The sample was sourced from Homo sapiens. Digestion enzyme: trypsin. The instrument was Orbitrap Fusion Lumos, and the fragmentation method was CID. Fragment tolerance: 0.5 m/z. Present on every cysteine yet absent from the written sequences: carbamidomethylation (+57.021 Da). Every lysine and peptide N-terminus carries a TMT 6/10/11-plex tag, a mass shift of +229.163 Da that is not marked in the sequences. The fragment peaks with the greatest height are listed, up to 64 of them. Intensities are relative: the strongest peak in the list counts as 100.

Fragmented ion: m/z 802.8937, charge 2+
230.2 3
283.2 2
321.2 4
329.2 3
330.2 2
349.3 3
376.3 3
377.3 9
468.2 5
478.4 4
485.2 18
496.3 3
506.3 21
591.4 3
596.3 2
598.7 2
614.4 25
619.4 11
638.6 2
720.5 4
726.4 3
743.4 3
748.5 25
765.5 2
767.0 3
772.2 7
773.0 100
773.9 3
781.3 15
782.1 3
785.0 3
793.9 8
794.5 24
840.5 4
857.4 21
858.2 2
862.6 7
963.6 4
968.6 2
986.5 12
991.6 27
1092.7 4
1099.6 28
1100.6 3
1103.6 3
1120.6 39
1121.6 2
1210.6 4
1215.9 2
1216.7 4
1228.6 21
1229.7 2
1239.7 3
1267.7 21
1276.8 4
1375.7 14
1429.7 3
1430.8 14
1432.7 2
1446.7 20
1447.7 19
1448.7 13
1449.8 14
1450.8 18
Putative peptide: FELENEEFYR
Assignment confidence: 99%
Other candidates: none in contention
Theoretical neutral mass: 1603.7721 Da
Intensity explained: 55%
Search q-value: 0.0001
Precursor neutral mass: 1603.773 Da
Stretches of unproven order: none
Peak assignments: y2-NH3 = 321.2; a1 = 349.3; b1 = 377.3; a2 = 478.4; y3 = 485.2; b2 = 506.3; a3 = 591.4; y4-H2O = 596.3; y4 = 614.4; b3 = 619.4; a4 = 720.5; y5-NH3 = 726.4; y5 = 743.4; b4 = 748.5; parent-H2O++ = 793.9; y6-NH3 = 840.5; y6 = 857.4; b5 = 862.6; a6 = 963.6; y7-H2O = 968.6; y7 = 986.5; b6 = 991.6; a7 = 1092.7; y8 = 1099.6; y8 iso1 = 1100.6; b7-NH3 = 1103.6; b7 = 1120.6; b7 iso1 = 1121.6; y9-H2O = 1210.6; y9 = 1228.6; y9 iso1 = 1229.7; a8 = 1239.7; b8 = 1267.7; b9 = 1430.8